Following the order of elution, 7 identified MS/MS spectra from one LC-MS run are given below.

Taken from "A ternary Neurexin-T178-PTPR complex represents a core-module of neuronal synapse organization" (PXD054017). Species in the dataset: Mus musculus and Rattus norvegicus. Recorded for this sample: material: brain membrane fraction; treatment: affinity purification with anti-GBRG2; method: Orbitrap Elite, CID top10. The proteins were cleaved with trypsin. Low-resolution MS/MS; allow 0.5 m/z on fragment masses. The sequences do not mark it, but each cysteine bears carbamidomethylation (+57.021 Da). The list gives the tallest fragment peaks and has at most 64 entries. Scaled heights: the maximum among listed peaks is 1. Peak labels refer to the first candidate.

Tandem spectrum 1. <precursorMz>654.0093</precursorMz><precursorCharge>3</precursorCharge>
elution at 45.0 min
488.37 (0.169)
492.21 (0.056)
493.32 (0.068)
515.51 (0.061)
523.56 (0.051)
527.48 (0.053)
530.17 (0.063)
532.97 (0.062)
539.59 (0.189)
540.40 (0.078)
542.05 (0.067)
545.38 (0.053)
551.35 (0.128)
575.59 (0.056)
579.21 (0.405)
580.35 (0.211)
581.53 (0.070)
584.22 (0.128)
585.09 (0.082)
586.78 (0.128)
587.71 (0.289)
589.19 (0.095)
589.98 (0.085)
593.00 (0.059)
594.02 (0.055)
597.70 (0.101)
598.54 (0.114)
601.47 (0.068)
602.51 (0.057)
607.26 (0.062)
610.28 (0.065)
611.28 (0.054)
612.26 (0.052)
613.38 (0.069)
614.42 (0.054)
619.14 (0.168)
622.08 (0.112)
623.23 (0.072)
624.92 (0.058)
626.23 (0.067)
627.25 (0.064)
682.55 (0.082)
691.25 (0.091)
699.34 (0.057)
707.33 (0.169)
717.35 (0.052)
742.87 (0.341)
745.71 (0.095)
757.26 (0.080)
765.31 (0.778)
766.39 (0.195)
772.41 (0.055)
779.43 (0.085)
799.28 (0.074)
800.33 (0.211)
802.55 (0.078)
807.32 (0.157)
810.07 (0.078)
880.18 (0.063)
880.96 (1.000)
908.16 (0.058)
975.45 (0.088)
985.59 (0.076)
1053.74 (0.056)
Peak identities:
* 492.21 = y5
* 579.21 = y6
* 765.31 = y7
* 975.45 = y9
* 488.37 = y9++
* 545.38 = y10++
* 985.59 = b9
* 493.32 = b9++
* 598.54 = b11++
* 691.25 = b12++
* 682.55 = b12-H2O++
* 766.39 = y7 13C
Possible identities:
1. LKGQTTIENPLWSSSGNK (prob. 0.90)
Molecular formula: C85H138N24O29; Calculated monoisotopic mass: 1959.0062 Da; Mass error: -0.0 ppm; Bond coverage: 5 of 17

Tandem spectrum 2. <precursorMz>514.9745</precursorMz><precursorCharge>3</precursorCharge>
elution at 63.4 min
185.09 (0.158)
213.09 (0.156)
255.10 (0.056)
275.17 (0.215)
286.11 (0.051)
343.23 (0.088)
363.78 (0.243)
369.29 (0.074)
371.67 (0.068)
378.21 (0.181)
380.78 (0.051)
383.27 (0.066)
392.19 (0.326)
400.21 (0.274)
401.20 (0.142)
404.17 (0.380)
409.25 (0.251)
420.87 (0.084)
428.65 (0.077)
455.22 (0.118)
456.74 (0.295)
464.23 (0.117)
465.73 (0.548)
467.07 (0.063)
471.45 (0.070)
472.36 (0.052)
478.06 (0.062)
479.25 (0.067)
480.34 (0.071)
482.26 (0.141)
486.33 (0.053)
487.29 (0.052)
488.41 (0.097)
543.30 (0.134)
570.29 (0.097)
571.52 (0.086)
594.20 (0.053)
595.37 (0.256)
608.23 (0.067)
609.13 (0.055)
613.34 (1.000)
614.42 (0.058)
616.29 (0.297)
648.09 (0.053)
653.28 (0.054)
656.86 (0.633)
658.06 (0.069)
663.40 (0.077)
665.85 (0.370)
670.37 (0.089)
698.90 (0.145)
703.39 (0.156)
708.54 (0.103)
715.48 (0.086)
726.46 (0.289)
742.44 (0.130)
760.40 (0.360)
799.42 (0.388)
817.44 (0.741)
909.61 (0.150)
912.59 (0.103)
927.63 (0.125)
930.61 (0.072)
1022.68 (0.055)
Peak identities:
* 275.17 = y3
* 404.17 = y4
* 616.29 = y6
* 703.39 = y7
* 760.40 = y8
* 380.78 = y8++
* 817.44 = y9
* 409.25 = y9++
* 930.61 = y10
* 465.73 = y10++
* 665.85 = y14++
* 715.48 = y15++
* 213.09 = b2
* 613.34 = b6
* 726.46 = b7
* 392.19 = b8++
* 420.87 = b9++
* 927.63 = b10
* 464.23 = b10++
* 663.40 = b14++
* 698.90 = b15++
* 486.33 = y5-NH3
* 742.44 = y8-H2O
* 371.67 = y8-H2O++
* 400.21 = y9-H2O++
* 456.74 = y10-H2O++
* 656.86 = y14-H2O++
* 369.29 = b4-H2O
* 482.26 = b5-H2O
* 595.37 = b6-H2O
* 708.54 = b7-H2O
* 383.27 = b8-H2O++
* 455.22 = b10-H2O++
* 1022.68 = b11-H2O
* 614.42 = b6 13C
Possible identities:
1. IVSSLLLGGSLVEGAK (prob. 0.99)
Molecular formula: C69H123N17O22; Calculated monoisotopic mass: 1541.9029 Da; Mass error: -0.8 ppm; Bond coverage: 11 of 15

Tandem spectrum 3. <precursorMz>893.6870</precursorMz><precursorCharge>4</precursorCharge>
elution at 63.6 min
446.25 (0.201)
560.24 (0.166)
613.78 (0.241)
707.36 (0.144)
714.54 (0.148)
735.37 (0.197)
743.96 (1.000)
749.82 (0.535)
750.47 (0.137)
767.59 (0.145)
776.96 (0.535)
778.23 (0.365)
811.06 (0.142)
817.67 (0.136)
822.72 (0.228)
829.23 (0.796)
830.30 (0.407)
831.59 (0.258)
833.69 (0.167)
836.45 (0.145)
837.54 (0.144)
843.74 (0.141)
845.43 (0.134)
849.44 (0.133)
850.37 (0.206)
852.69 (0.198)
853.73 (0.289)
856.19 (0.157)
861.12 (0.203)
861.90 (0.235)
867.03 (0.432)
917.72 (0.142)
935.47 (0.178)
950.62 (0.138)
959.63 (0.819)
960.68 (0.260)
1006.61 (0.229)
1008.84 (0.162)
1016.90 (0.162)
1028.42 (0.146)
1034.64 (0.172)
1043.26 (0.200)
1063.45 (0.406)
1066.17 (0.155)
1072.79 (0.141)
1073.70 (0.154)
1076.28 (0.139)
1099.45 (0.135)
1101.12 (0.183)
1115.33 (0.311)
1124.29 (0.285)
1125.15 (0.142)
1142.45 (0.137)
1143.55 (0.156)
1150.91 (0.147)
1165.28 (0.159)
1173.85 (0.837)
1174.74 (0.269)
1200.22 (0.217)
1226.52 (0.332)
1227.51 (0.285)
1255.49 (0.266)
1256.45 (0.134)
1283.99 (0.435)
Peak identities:
* 446.25 = y4
* 560.24 = y5
* 707.36 = y6
* 778.23 = y7
* 1006.61 = y9
* 1063.45 = y10
* 1226.52 = y11
* 613.78 = y11++
* 959.63 = b17++
* 1073.70 = b19++
* 1124.29 = b20++
* 749.82 = b20+++
* 1173.85 = b21++
* 1255.49 = b22++
* 1283.99 = b23++
* 1227.51 = y11 13C
Possible identities:
1. KLQEESDLELAKETFGVNNTVYGIDAM[Oxidation]NPSSR (prob. 0.90)
Molecular formula: C152H243N41O56S; Calculated monoisotopic mass: 3570.7148 Da; Mass error: +1.1 ppm; Bond coverage: 10 of 31

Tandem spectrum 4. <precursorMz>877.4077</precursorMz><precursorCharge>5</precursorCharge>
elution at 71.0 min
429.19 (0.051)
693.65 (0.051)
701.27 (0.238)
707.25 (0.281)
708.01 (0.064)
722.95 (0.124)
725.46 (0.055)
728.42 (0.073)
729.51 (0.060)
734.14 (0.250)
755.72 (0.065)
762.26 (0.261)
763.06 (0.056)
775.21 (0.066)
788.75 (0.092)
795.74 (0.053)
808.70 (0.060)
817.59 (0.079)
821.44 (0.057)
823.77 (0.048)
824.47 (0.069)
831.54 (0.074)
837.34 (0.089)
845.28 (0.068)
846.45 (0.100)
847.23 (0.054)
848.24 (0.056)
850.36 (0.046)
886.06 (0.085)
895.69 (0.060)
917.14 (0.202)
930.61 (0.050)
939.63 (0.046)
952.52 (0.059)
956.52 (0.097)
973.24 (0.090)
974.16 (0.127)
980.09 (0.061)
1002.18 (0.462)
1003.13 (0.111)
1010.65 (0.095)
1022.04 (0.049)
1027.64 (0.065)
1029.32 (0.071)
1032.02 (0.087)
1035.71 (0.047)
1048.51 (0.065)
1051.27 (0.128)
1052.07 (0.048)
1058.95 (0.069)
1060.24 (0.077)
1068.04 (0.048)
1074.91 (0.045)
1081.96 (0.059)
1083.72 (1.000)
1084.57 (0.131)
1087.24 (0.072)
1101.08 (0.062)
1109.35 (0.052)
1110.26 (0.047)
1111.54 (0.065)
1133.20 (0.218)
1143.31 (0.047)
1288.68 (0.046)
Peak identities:
* 728.42 = y6
* 917.14 = y16++
* 1002.18 = y18++
* 1083.72 = y19++
* 722.95 = y19+++
* 1133.20 = y20++
* 1060.24 = b19++
* 1111.54 = b10-NH3
* 1051.27 = b19-H2O++
Possible identities:
1. LQEESDLELAKETFGVNNTVYGIDAM[Oxidation]NPSSRDDFTEFGK (prob. 0.90)
Molecular formula: C189H288N48O70S; Calculated monoisotopic mass: 4382.0173 Da; Mass error: -3.5 ppm; Bond coverage: 5 of 38

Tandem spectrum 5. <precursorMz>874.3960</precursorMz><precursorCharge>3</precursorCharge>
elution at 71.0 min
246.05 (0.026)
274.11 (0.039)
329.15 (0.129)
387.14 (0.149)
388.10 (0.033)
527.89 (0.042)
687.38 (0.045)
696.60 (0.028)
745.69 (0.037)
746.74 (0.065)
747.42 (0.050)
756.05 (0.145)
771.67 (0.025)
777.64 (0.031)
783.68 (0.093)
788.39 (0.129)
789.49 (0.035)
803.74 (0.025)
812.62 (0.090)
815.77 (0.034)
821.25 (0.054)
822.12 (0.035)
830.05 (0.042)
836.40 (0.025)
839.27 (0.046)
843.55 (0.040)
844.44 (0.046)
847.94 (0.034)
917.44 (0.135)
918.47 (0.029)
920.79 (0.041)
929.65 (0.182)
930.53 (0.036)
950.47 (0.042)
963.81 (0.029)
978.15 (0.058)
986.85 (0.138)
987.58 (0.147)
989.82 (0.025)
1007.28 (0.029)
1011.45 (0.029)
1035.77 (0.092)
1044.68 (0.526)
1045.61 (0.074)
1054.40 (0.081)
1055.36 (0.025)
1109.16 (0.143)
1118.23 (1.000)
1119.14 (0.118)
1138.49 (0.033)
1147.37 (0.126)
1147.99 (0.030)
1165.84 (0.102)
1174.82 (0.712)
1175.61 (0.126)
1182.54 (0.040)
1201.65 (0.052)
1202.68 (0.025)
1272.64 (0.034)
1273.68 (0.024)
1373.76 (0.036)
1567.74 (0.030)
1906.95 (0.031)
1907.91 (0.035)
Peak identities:
* 329.15 = y3
* 788.39 = y8
* 1054.40 = y10
* 527.89 = y10++
* 1201.65 = y11
* 1272.64 = y12
* 687.38 = y13++
* 756.05 = y14++
* 812.62 = y15++
* 929.65 = y17++
* 986.85 = y18++
* 1044.68 = y19++
* 1118.23 = y20++
* 745.69 = y20+++
* 1174.82 = y21++
* 783.68 = y21+++
* 274.11 = b2
* 387.14 = b3
* 1567.74 = b13
* 1147.37 = b20++
* 1109.16 = y20-H2O++
* 246.05 = a2
* 917.44 = y9 or b15++
* 1035.77 = y19-H2O++ or y19-NH3++
* 388.10 = b3 13C
* 789.49 = y8 13C
* 1055.36 = y10 13C
* 1202.68 = y11 13C
* 1273.68 = y12 13C
Possible identities:
1. CLLFDDSFLHTAFHEGSAEDGPR (prob. 0.99)
Molecular formula: C115H165N31O38S; Calculated monoisotopic mass: 2620.1653 Da; Mass error: +0.4 ppm; Bond coverage: 13 of 22; From protein: Aspartate beta-hydroxylase domain-containing protein 2 (Asphd2, Q80VP9); Species: Mus musculus

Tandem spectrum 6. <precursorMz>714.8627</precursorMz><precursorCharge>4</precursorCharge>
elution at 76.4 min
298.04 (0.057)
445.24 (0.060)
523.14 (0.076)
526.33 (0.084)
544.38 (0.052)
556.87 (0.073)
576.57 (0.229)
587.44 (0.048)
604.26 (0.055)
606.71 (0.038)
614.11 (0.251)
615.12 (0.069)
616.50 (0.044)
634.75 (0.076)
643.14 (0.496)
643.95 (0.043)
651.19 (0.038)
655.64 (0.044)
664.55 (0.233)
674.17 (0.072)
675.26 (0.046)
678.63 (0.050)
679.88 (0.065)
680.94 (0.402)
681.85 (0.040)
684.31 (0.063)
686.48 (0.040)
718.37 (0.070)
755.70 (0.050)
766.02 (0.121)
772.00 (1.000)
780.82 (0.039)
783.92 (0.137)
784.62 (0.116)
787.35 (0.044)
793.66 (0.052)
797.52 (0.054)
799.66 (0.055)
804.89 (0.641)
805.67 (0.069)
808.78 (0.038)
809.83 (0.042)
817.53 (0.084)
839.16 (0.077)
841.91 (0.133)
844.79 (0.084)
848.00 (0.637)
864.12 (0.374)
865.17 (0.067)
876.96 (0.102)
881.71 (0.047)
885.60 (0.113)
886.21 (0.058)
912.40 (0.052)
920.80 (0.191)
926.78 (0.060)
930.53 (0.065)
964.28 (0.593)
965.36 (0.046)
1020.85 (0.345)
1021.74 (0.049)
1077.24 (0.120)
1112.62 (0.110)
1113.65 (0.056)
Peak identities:
* 797.52 = y6
* 1112.62 = y9
* 783.92 = y13++
* 864.12 = y14++
* 576.57 = y14+++
* 920.80 = y15++
* 614.11 = y15+++
* 964.28 = y16++
* 643.14 = y16+++
* 1020.85 = y17++
* 680.94 = y17+++
* 1077.24 = y18++
* 772.00 = y19+++
* 804.89 = y20+++
* 848.00 = y21+++
* 885.60 = y22+++
* 445.24 = b4
* 544.38 = b5
* 817.53 = b7
* 930.53 = b8
* 526.33 = b5-H2O
* 1113.65 = y9 13C
Possible identities:
1. DSIEVCLLSICGQLRPSMMQHLLR (prob. 0.99)
Molecular formula: C120H206N36O36S4; Calculated monoisotopic mass: 2855.4278 Da; Mass error: -2.1 ppm; Bond coverage: 12 of 23

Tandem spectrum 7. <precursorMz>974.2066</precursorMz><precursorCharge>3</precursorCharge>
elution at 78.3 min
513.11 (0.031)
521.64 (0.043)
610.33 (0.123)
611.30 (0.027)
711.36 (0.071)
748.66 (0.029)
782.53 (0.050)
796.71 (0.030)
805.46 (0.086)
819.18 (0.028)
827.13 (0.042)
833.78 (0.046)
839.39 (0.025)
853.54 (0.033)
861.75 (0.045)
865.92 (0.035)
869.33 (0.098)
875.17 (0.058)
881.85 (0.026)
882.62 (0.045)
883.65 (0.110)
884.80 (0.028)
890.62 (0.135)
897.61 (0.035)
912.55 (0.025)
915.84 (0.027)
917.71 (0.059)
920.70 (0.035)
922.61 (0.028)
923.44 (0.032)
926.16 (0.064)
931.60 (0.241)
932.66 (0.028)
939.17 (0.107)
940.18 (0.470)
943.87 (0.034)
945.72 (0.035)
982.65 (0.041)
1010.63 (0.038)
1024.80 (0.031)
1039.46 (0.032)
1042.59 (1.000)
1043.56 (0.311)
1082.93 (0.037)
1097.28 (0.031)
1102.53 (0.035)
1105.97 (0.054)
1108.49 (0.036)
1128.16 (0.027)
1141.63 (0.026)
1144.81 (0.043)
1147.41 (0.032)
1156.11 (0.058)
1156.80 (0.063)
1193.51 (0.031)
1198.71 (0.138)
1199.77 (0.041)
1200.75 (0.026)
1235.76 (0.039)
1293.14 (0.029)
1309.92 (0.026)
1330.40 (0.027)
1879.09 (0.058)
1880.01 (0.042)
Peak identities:
* 610.33 = y6
* 711.36 = y7
* 782.53 = y8
* 945.72 = y9
* 1042.59 = y10
* 1141.63 = y11
* 1198.71 = y12
* 869.33 = b7
* 982.65 = b8
* 1039.46 = b9
* 1235.76 = b11
* 805.46 = b14++
* 890.62 = b16++
* 1879.09 = b17
* 940.18 = b17++
* 1156.11 = b21++
* 611.30 = y6 13C
* 1043.56 = y10 13C
* 1199.77 = y12 13C
* 1880.01 = b17 13C
Possible identities:
1. RELNNEILGPVVQFLGVPYATPPLGAR (prob. 0.99)
Molecular formula: C134H214N36O37; Calculated monoisotopic mass: 2919.5971 Da; Mass error: +0.3 ppm; Bond coverage: 12 of 26